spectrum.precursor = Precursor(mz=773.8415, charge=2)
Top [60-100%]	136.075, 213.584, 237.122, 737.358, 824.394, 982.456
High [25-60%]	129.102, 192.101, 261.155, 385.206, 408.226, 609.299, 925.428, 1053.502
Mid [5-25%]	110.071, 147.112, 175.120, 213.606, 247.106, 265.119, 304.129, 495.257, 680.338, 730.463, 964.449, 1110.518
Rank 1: YTGDGAGTSGAGGSFGGK - 99%
Monoisotopic mass: 1545.6696 Da; Cleavages seen: 13 of 17; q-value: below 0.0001; From protein: F5/8 type C domain-containing protein (DPMN_003957, A0A9D4MPW6); Protein's organism: Dreissena polymorpha; Residues the ladder does not order: Y1-T2, G3-D4
Peaks accounted for:
147.11: y1
261.16: y3
408.23: y4
495.26: y5
609.30: y7
680.34: y8
737.36: y9
824.39: y10
925.43: y11
982.46: y12
1053.50: y13
1110.52: y14
265.12: b2
129.10: y1-H2O
964.45: y12-H2O
247.11: b2-H2O
304.13: b3-H2O
237.12: a2
136.08: immonium Y

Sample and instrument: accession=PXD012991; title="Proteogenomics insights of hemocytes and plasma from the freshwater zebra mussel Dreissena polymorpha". The analysed material came from Dreissena polymorpha. Digestion: trypsin. The data come from Q Exactive.